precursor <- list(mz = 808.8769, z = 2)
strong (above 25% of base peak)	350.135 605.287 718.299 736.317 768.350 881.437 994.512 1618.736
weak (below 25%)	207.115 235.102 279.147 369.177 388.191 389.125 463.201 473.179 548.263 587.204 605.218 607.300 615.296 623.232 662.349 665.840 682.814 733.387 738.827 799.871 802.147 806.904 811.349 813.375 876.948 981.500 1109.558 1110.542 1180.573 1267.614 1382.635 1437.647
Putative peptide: SFDSADLIYGGDTQK
Confidence: very strong
Alternative assignments: -
Modifications: none; Elemental formula: C70H105N17O27; Precursor error: +1.6 ppm; Matched intensity: 70%; Cleavages seen: 9 of 14; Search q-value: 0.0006; Specificity: one end was not made by the enzyme; Order not fixed by the main ion series: S1-F2, G11-K15
Interpreted peaks: 207.115: a2+, 350.135: b3+, 548.263: y5+, 605.218: b6-H2O+, 605.287: y6+, 623.232: b6+, 682.814: y13-H2O++, 718.299: b7-H2O+, 736.317: b7+, 768.350: y7+, 799.871: prec-H2O++, 881.437: y8+, 994.512: y9+, 1109.558: y10+, 1180.573: y11+, 1267.614: y12+, 1382.635: y13+

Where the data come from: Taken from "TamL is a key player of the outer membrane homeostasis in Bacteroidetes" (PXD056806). Organism of origin: Flavobacterium johnsoniae. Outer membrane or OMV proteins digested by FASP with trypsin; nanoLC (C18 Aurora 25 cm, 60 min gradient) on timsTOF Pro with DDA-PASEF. Conditions of this sample: medium: CYE medium. The sample was digested using trypsin. Acquisition was done on timsTOF Pro.